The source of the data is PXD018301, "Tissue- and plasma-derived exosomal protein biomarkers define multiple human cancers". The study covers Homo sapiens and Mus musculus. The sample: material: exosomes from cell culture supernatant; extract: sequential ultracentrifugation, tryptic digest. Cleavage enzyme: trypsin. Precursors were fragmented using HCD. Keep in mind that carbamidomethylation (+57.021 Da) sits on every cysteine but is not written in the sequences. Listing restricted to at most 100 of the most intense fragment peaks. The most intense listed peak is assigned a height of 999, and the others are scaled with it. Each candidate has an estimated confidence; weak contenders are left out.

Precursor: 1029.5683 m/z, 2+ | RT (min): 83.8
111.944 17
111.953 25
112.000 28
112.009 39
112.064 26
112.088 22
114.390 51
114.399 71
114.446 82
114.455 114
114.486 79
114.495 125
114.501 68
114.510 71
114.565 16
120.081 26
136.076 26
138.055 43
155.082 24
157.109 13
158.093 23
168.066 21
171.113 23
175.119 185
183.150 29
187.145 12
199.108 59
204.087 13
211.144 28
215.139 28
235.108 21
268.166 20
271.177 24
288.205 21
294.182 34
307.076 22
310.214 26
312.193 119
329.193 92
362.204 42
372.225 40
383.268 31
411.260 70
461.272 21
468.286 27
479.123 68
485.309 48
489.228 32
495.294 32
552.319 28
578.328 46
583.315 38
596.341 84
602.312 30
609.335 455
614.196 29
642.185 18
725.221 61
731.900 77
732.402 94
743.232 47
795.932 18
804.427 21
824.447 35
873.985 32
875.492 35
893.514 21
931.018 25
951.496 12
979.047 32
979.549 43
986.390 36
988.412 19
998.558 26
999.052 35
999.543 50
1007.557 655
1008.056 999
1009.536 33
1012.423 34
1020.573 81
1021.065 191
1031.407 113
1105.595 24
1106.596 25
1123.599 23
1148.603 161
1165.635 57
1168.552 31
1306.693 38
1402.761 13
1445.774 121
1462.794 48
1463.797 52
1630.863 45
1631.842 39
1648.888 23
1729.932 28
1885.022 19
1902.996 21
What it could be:
#1 TPIVGQPSIPGGPVRLCPGR (99%)
Formula: C90H152N28O25S
Theoretical neutral mass: 2057.1204 Da
Precursor mass error: +0.8 ppm
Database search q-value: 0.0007
Fragment ions:
* 112.088 = R-NH3 immonium
* 157.109 = y1-H2O
* 158.093 = y1-NH3
* 171.113 = a2
* 175.119 = y1
* 199.108 = b2
* 268.166 = IPG internal
* 294.182 = b3-H2O
* 310.214 = PIV internal
* 312.193 = b3
* 329.193 = y3
* 383.268 = a4
* 411.260 = b4
* 468.286 = b5
* 489.228 = y4
* 495.294 = PIVGQ internal
* 578.328 = b6-H2O
* 583.315 = y11(2+)
* 596.341 = b6
* 602.312 = y5
* 731.900 = y14(2+)
* 732.402 = y14(2+) M+1
* 795.932 = y15(2+)
* 824.447 = y16(2+)
* 873.985 = y17(2+)
* 875.492 = b9-H2O
* 893.514 = b9
* 979.047 = y19(2+)
* 979.549 = y19(2+) M+1
* 1020.573 = p-H2O(2+)
* 1021.065 = p-NH3(2+)
* 1148.603 = y11-NH3
* 1165.635 = y11
* 1445.774 = y14-NH3
* 1462.794 = y14
* 1463.797 = y14 M+1
* 1630.863 = y16-NH3
* 1729.932 = b17
Further peaks fit a co-eluting peptide: FSGELNNEGCFSQQVNTK (2+), giving b2 235.108, y3 362.204, y4 461.272, y7 804.427, y8 951.496